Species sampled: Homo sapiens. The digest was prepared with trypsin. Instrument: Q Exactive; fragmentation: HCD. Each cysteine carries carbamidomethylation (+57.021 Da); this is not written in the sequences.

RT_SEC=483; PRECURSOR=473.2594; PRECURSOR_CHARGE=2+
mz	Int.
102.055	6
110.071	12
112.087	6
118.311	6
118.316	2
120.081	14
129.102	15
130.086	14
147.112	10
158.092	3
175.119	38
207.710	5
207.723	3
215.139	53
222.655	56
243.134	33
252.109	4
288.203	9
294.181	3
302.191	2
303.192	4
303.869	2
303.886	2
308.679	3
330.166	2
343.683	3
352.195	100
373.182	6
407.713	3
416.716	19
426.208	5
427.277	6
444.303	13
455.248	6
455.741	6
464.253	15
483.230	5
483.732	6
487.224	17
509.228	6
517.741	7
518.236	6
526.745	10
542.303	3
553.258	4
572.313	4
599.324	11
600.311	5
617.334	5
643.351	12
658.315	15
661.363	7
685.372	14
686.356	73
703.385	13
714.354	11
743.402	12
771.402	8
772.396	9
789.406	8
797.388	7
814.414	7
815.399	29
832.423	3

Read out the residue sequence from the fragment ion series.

With m/z 473.2594 and charge 2+, the precursor has a neutral mass of 944.504 Da.

For the y series, read from the C-terminus and start from water plus a proton (19.018):
y1 175.119: +156.101 = R
y2 288.203: +113.084 = L/I
y3 444.303: +156.100 = R
y 703.385: +259.082 = a gap that fits C(+57.02) + V, or M + Q (order open)
y 832.423: +129.038 = E
Subtracting the last y ion from MH+: 113.09 = L/I

Starting from a proton (1.007), the b series reads from the N-terminus:
b2 243.134: +242.127 = a gap that fits E + L/I, or K + N (order open)
b3 330.166: +87.032 = S
b 658.315: +328.149 = a gap, not read here
b 771.402: +113.087 = L/I
From the final b ion to the whole peptide (MH+ minus water): 156.10 = R

The complement of y 444.303 lies 172.05 from b 330.166: a gap that fits D + G (order open)

So far the sequence reads LES(172.05 Da)RLR, with masses in place of the unread parts. L stands for leucine or isoleucine, which have the same mass.

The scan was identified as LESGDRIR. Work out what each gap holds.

172.05 = GD (calculated 172.048)
Peptide mass: 944.504 Da (calculated).

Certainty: secure
Interpreted peaks: y1 175.119, y2 288.203, y3 444.303, y5++ 308.679, y6 703.385, y6++ 352.195, y7 832.423, y7++ 416.716, b2 243.134, b3 330.166, b6 658.315, b7 771.402, y1-NH3 158.092, y3-NH3 427.277, y4-NH3 542.303, y5-NH3 599.324, y6-H2O 685.372, y6-NH3 686.356, y6-NH3++ 343.683, y7-H2O 814.414, y7-NH3 815.399, y7-H2O++ 407.713, a2 215.139, a7 743.402, precursor-H2O++ 464.253, imm. E 102.055, imm. R-NH3 112.087